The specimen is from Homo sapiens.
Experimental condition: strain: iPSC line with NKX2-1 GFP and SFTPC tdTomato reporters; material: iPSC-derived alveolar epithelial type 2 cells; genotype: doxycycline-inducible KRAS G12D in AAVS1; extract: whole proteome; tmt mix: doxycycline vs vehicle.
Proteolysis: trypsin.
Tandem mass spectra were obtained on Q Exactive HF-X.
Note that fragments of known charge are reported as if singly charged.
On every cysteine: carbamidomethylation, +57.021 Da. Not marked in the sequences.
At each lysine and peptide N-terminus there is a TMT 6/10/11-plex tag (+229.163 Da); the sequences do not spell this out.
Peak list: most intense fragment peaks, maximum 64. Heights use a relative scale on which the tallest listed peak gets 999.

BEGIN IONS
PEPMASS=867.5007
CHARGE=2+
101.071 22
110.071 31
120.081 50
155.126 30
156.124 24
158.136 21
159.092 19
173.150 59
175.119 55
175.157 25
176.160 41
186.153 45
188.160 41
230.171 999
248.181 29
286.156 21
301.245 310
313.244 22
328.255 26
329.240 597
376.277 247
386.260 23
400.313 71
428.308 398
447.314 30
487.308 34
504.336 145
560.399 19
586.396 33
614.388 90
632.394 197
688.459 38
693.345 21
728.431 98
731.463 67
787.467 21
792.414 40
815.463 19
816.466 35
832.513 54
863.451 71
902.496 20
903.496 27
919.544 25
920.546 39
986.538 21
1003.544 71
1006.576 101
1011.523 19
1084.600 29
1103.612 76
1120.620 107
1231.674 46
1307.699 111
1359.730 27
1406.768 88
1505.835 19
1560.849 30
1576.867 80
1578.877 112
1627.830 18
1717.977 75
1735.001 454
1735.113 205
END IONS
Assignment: VVWNSSTVQQK
Confidence in the match: high
Other candidates: none
Modifications: only the fixed ones; Formula: C72[13C]8H130N18[15N]2O22; Mass error: -0.5 ppm; Backbone bonds with an ion: 10 of 10; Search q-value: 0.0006; Observed mass: 1732.987 Da
Fragment annotation: 101.07 (imm Q), 159.09 (imm W), 230.17 (whole tag), 286.16 (VW internal), 301.25 (a1), 329.24 (b1), 376.28 (y1), 400.31 (a2), 428.31 (b2), 487.31 (y2-17), 504.34 (y2), 586.40 (a3), 614.39 (b3), 632.39 (y3), 728.43 (b4), 731.46 (y4), 787.47 (a5), 815.46 (b5), 832.51 (y5), 902.50 (b6), 919.54 (y6), 1003.54 (b7), 1006.58 (y7), 1084.60 (b8-18), 1120.62 (y8)